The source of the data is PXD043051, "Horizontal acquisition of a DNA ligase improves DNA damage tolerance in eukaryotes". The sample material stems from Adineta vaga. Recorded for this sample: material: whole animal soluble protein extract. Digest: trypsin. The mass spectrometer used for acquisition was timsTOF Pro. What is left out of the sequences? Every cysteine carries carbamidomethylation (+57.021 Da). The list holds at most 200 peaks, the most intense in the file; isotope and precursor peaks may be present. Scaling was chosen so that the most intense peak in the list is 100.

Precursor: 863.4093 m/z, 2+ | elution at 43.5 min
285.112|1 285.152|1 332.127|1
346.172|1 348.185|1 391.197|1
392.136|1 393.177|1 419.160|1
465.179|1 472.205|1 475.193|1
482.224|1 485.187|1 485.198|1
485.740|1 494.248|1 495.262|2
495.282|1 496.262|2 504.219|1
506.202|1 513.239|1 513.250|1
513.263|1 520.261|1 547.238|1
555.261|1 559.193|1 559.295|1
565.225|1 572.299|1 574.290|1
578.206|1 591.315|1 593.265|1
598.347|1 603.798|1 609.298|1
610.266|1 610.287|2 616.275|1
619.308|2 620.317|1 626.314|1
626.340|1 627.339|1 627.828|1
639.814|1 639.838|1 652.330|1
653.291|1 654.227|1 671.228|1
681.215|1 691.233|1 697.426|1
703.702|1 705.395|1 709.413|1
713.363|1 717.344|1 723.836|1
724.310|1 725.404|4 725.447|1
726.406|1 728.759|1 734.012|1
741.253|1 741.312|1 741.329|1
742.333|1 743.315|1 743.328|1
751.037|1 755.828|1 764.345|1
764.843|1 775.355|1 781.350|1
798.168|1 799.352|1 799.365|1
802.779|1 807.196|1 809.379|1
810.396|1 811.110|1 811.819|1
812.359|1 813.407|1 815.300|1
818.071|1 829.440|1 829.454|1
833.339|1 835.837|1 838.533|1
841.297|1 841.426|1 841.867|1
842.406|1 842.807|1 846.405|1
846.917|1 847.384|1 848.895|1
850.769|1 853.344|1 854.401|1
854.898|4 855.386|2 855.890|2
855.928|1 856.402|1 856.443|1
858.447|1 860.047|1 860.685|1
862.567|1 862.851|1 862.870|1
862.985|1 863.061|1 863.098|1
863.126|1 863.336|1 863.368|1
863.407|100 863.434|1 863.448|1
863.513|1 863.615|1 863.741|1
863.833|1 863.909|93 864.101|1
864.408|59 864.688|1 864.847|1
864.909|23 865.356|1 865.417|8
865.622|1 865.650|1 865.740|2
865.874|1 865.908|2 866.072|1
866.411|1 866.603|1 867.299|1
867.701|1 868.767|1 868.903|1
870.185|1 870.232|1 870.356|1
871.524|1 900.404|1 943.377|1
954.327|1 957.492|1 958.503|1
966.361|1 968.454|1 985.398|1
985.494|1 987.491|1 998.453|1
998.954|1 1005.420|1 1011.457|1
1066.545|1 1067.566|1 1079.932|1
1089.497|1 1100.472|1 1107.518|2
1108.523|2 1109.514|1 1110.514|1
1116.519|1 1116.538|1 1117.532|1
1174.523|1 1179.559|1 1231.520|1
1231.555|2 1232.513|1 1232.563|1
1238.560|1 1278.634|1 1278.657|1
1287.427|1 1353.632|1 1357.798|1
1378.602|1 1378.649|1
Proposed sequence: RNNQIVMEMDFSNK 0.99
Modified residues: none
Molecular formula: C71H116N22O24S2
Monoisotopic mass: 1724.7974 Da
Mass error: +3.8 ppm
Cleavages seen: 8 of 13
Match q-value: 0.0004
Measured neutral mass: 1724.804 Da
Explained peaks:
  348.185 y3
  495.262 y4
  513.263 b4
  593.265 y5-NH3
  609.298 b5-NH3
  610.287 y5
  616.275 b10++
  626.340 b5
  627.339 b5 iso1
  724.310 y6-NH3
  725.404 b6
  726.406 b6 iso1
  741.329 y6
  742.333 y6 iso1
  781.350 b13-H2O++
  853.344 y7-NH3
  854.401 precursor-H2O++
  854.898 precursor-NH3++
  856.443 b7
  863.407 precursor++
  870.356 y7
  957.492 a8
  968.454 b8-NH3
  985.494 b8
  1100.472 y9
  1116.519 b9
  1117.532 b9 iso1
  1231.555 b10
  1232.563 b10 iso1
  1378.602 b11
Likely interfering peptide: VVYQEPPTCGIDYGK, charge 2, m/z 863.41; its peaks: y4 482.224, b5 619.308, y6 652.330, y7 812.359, y10 1107.518